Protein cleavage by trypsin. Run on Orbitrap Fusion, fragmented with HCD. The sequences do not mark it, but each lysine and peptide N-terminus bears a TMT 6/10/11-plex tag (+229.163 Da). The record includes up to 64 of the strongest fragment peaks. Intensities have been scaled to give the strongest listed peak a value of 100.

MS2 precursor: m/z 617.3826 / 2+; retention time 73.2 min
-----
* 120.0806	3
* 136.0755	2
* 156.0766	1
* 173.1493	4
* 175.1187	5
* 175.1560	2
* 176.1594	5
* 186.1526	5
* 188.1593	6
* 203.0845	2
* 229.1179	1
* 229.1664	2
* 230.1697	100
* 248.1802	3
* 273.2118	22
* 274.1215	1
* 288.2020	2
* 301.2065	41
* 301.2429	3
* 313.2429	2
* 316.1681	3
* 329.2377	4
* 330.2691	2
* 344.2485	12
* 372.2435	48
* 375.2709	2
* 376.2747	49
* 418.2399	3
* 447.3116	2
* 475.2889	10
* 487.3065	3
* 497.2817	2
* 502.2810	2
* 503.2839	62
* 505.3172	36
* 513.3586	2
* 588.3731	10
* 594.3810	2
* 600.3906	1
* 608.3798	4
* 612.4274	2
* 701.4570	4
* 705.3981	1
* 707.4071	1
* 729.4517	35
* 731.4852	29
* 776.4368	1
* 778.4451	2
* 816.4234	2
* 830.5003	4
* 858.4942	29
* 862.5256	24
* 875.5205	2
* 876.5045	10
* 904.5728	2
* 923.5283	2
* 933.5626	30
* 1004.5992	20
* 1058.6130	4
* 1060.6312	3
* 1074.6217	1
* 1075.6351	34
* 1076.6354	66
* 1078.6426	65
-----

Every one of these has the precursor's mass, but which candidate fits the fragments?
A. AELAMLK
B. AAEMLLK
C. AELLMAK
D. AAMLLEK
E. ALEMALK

Answer: D, AAMLLEK. Counting the matched b and y ions gives 4 for A, 6 for B, 5 for C, 10 for D and 4 for E.

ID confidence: good
Ion assignments:
- 203.0845: internal-AM
- 230.1697: tag ion
- 273.2118: a1
- 301.2065: b1
- 316.1681: internal-AML
- 344.2485: a2
- 372.2435: b2
- 376.2747: y1
- 475.2889: a3
- 487.3065: y2-H2O
- 503.2839: b3
- 505.3172: y2
- 600.3906: y3-H2O
- 608.3798: parent-H2O(2+)
- 701.4570: a5
- 729.4517: b5
- 731.4852: y4
- 830.5003: a6
- 858.4942: b6
- 862.5256: y5
- 933.5626: y6